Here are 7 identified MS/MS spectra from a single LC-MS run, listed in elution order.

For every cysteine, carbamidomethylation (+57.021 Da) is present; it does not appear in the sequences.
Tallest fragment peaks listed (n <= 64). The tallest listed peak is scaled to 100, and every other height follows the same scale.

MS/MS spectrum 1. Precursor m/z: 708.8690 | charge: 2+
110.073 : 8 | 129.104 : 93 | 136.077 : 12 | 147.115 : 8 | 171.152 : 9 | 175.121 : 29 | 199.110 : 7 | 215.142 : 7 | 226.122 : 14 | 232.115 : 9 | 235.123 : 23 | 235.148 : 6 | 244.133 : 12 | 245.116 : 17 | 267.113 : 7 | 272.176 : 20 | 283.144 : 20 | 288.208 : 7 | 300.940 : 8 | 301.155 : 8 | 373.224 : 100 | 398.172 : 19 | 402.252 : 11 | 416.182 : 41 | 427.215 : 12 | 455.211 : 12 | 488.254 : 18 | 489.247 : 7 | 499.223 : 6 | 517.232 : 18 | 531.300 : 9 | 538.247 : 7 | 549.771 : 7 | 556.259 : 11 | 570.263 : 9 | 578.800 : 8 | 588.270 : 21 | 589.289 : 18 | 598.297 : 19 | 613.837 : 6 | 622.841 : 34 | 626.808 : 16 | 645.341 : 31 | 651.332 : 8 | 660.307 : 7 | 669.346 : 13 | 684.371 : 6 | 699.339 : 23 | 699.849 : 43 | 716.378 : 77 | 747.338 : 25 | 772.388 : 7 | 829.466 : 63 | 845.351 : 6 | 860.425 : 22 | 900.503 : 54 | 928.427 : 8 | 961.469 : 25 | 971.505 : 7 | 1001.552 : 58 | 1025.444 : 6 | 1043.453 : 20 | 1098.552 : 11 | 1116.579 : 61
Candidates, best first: {"GDKDTALANENIR": 0.99}
Fragment ions: y1 = 175.12, y2 = 288.21, y3 = 402.25, y4 = 531.30, y5 = 645.34, y6 = 716.38, y7 = 829.47, y8 = 900.50, y9 = 1001.55, y10 = 1116.58, y11²⁺ = 622.84, b3 = 301.16, b4 = 416.18, b5 = 517.23, b6 = 588.27, b8 = 772.39, y11-H2O²⁺ = 613.84, b3-H2O = 283.14, b4-H2O = 398.17, b5-H2O = 499.22, b6-H2O = 570.26, b11-H2O²⁺ = 556.26, internal-DK = 244.13
Probable co-eluting peptide: YGPHTLSGDDPTR/2 at m/z 708.34, with y3 = 373.22, b4 = 455.21, y4 = 488.25, y6 = 660.31, b6 = 669.35, y7 = 747.34, y8 = 860.43, b9 = 928.43, y9 = 961.47, b10 = 1043.45

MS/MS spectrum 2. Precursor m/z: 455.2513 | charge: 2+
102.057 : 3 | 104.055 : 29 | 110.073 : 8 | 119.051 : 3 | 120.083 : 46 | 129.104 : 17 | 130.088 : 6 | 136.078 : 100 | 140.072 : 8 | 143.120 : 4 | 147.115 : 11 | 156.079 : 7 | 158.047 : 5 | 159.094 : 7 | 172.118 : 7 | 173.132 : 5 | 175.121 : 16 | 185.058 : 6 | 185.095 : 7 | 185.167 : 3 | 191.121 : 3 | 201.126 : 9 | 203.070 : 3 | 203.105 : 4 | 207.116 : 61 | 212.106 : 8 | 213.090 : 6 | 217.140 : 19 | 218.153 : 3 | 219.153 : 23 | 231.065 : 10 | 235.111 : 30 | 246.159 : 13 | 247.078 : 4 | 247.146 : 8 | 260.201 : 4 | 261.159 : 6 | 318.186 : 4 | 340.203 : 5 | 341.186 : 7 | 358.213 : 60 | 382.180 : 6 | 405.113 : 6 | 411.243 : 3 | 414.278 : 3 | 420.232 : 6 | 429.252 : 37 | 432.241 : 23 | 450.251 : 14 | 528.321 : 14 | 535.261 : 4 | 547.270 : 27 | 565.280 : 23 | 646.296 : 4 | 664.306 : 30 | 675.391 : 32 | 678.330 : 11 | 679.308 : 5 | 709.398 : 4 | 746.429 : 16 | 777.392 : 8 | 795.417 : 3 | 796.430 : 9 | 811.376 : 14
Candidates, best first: {"YAFVAPNK": 0.99}
Fragment ions: y1 = 147.12, y2 = 261.16, y3 = 358.21, y4 = 429.25, y5 = 528.32, y6 = 675.39, y7 = 746.43, b2 = 235.11, b3 = 382.18, y1-H2O = 129.10, y1-NH3 = 130.09, y3-H2O = 340.20, y3-NH3 = 341.19, y4-H2O = 411.24, a2 = 207.12, internal-PN = 212.11, internal-FV-CO = 219.15, internal-FV = 247.15, internal-AFV = 318.19, Imm-F = 120.08, Imm-Y = 136.08
Probable co-eluting peptide: MLEDCLK/2 at m/z 454.72, with y2 = 260.20, y3 = 420.23, y4 = 535.26, y5 = 664.31, y6 = 777.39

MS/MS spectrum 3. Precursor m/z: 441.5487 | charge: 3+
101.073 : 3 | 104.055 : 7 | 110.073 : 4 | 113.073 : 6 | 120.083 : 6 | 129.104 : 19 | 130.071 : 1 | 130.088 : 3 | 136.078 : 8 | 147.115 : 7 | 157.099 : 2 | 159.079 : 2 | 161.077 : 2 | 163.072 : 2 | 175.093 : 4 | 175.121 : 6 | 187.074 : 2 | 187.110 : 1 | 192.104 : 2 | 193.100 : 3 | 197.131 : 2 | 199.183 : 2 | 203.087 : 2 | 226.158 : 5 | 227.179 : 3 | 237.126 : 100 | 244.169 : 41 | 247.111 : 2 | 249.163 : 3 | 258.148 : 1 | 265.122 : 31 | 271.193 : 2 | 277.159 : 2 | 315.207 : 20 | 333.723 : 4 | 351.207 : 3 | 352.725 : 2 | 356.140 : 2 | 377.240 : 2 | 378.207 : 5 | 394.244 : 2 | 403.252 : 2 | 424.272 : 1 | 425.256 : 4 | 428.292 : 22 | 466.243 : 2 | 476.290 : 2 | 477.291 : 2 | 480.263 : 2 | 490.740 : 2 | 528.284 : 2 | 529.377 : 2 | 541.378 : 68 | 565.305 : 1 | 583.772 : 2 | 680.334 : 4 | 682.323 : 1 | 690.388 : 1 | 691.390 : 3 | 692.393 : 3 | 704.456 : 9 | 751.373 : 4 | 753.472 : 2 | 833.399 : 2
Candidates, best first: {"GVGEFESHTGFR": 0.90}
Fragment ions: y1 = 175.12, y4 = 480.26, y7 = 833.40, y8²⁺ = 490.74, y10²⁺ = 583.77, b2 = 157.10, a2 = 129.10, Imm-H = 110.07, Imm-F = 120.08

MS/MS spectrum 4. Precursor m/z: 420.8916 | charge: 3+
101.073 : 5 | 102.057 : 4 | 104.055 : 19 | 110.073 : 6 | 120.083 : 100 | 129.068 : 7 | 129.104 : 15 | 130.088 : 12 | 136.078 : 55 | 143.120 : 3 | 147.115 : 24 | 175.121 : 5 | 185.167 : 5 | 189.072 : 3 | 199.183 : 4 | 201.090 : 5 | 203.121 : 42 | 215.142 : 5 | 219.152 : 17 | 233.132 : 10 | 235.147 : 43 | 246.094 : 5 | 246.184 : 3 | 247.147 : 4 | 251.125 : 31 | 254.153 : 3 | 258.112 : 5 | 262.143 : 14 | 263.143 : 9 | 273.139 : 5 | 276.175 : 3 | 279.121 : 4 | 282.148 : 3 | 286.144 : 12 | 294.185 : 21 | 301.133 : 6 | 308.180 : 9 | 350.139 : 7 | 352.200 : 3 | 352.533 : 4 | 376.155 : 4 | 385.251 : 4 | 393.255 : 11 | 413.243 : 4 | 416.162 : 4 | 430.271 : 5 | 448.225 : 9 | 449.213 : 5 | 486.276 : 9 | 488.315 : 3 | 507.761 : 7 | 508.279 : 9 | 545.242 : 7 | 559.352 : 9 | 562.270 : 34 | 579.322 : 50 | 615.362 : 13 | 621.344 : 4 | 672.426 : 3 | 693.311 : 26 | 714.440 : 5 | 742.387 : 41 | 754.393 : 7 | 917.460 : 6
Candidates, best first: {"VFPYDLNQHK": 0.90}
Fragment ions: y1 = 147.12, y6 = 754.39, y7 = 917.46, y8²⁺ = 507.76, b2 = 247.15, y1-H2O = 129.10, y1-NH3 = 130.09, a2 = 219.15, internal-PYD = 376.16, Imm-Q = 101.07, Imm-H = 110.07, Imm-F = 120.08, Imm-Y = 136.08

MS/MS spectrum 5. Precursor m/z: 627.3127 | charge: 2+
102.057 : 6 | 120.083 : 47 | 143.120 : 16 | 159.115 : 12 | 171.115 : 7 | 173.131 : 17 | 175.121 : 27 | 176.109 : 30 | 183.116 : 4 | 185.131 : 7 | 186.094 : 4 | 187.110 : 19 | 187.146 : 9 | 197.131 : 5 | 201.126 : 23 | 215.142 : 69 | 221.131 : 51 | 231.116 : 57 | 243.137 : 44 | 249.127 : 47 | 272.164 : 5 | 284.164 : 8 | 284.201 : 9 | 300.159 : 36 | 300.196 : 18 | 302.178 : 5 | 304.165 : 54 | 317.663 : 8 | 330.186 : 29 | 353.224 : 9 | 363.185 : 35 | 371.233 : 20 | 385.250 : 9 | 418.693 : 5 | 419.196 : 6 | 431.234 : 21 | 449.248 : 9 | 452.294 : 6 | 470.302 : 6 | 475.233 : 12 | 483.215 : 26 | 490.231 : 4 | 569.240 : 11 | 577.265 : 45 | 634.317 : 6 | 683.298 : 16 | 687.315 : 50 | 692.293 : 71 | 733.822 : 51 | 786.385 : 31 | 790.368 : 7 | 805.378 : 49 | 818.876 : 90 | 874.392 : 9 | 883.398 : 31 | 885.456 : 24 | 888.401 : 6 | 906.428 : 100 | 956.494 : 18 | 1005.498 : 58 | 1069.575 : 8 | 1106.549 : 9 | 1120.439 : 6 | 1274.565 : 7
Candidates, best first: {"FTVTIDSADER": 0.99}
Fragment ions: y1 = 175.12, y2 = 304.17, y3 = 419.20, y4 = 490.23, y5 = 577.27, y6 = 692.29, y7 = 805.38, y8 = 906.43, y9 = 1005.50, y10 = 1106.55, b2 = 249.13, b4 = 449.25, b2-H2O = 231.12, b3-H2O = 330.19, b4-H2O = 431.23, a2 = 221.13, internal-TV-CO = 173.13, internal-TV-H2O = 183.12, internal-TI-CO = 187.15, internal-TI-H2O = 197.13, internal-TV = 201.13, internal-TI = 215.14, Imm-E = 102.06, Imm-F = 120.08

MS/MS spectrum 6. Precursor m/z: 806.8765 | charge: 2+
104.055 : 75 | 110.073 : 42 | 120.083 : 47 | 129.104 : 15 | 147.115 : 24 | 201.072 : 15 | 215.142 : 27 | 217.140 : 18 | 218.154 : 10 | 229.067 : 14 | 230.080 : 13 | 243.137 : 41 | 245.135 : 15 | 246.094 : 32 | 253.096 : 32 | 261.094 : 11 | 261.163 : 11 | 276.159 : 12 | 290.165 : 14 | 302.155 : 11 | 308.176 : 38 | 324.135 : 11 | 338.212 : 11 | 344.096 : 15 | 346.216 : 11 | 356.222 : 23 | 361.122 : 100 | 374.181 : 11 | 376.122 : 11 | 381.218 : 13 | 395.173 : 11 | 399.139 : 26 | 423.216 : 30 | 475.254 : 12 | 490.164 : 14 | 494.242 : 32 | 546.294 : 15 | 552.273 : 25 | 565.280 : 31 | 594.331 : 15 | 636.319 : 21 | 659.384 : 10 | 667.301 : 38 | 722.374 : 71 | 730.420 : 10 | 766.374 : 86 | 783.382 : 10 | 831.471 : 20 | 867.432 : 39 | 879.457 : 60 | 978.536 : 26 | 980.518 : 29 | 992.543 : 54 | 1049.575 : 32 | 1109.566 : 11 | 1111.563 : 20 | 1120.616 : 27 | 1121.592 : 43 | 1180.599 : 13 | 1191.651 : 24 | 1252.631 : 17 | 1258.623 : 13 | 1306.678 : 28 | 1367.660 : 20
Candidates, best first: {"MNDMELIVDEFEK": 0.99}
Fragment ions: y1 = 147.12, y2 = 276.16, y4 = 552.27, y5 = 667.30, y6 = 766.37, y7 = 879.46, y8 = 992.54, y9 = 1121.59, y10 = 1252.63, y11 = 1367.66, b2 = 246.09, b3 = 361.12, y1-H2O = 129.10, b2-NH3 = 229.07, b3-NH3 = 344.10, internal-EL-CO = 215.14, internal-ND = 230.08, internal-EL = 243.14, internal-ME = 261.09, internal-ELI-H2O = 338.21, internal-ELI = 356.22, internal-MEL = 374.18, internal-DME = 376.12, internal-NDME = 490.16, Imm-M = 104.06, Imm-F = 120.08

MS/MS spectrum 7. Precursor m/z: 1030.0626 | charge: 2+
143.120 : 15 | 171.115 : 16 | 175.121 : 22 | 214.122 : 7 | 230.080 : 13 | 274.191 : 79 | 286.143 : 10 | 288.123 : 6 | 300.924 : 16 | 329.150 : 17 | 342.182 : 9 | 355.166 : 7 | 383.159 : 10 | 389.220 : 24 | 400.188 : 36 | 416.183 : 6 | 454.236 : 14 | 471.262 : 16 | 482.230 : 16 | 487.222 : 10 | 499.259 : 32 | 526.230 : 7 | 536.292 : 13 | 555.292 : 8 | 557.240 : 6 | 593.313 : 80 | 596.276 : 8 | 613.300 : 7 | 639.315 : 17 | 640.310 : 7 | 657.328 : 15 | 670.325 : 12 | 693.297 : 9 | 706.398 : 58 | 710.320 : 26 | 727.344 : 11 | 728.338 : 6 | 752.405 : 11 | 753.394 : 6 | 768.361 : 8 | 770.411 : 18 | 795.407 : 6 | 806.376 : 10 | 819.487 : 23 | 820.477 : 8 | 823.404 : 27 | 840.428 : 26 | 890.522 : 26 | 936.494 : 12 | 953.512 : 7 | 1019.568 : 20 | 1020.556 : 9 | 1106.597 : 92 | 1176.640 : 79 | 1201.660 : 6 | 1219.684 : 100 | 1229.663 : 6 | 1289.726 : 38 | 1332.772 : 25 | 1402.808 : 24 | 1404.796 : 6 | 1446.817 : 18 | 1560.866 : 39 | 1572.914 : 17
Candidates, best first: {"AVDNVNNIISEAILGFDVR": 0.99}
Fragment ions: y1 = 175.12, y2 = 274.19, y3 = 389.22, y4 = 536.29, y5 = 593.31, y6 = 706.40, y7 = 819.49, y8 = 890.52, y9 = 1019.57, y10 = 1106.60, y11 = 1219.68, y12 = 1332.77, y13 = 1446.82, y14 = 1560.87, b2 = 171.12, b3 = 286.14, b4 = 400.19, b5 = 499.26, b6 = 613.30, b7 = 727.34, b8 = 840.43, b9 = 953.51, y11-H2O = 1201.66, b4-NH3 = 383.16, b5-NH3 = 482.23, b6-NH3 = 596.28, b7-NH3 = 710.32, b8-NH3 = 823.40, b9-NH3 = 936.49, a2 = 143.12, a5 = 471.26, internal-NV = 214.12, internal-DN = 230.08, internal-SEA = 288.12, internal-VDN = 329.15, internal-NNI = 342.18

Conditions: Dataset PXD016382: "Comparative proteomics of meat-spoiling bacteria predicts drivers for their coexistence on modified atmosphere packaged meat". The sample: material: bacterial cells; medium: meat simulation medium; time: exponential growth phase. The proteins had been digested by trypsin. Measured on Q Exactive HF-X (HCD).